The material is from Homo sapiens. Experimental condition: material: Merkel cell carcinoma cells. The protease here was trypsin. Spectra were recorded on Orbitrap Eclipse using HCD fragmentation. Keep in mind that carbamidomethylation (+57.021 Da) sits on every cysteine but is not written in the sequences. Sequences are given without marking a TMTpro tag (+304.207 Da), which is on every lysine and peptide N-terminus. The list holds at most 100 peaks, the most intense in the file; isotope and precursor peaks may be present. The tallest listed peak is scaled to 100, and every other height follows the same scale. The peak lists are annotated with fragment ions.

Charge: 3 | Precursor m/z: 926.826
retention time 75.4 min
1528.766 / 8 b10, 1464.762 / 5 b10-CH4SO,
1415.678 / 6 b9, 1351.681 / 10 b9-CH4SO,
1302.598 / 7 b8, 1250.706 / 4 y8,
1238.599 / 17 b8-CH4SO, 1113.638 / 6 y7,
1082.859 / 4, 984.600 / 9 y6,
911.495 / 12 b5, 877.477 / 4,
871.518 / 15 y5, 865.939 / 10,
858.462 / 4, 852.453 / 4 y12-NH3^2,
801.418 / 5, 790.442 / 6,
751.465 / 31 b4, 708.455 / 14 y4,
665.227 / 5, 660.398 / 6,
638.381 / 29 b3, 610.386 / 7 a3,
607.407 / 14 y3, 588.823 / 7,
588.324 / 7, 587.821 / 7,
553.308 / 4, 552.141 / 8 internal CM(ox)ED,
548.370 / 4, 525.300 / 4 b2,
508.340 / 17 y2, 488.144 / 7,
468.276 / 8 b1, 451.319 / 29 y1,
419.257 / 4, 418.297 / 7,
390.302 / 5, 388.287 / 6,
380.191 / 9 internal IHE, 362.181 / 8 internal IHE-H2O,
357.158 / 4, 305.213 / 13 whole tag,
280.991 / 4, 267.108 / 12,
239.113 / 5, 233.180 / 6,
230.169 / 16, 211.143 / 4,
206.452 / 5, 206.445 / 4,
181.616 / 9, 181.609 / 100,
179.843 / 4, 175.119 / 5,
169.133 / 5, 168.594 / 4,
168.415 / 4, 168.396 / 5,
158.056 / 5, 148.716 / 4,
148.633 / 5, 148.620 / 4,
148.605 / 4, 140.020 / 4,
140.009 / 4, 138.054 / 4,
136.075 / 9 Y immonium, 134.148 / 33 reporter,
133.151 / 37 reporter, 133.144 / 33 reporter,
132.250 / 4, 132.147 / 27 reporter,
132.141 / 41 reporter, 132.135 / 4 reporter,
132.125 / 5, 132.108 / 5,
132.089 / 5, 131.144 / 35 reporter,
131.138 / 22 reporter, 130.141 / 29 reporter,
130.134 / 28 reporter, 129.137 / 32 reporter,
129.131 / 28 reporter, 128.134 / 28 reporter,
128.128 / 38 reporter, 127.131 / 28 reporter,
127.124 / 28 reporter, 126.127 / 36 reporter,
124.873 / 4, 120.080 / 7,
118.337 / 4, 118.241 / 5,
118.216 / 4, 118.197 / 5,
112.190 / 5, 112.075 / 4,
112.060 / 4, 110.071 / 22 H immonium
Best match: YGIICM(ox)EDLIHEIYTVGK
Certainty: confident
Mods: oxidation on M6
Chemical formula: C113[13C]14H202N24[15N]4O36S2
Calculated monoisotopic mass: 2777.4629 Da
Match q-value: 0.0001
From protein: Large ribosomal subunit protein uL30 (RPL7, P18124)
Protein positions: 182-199
Protein's organism: Homo sapiens
Stretches of unproven order: M6-D8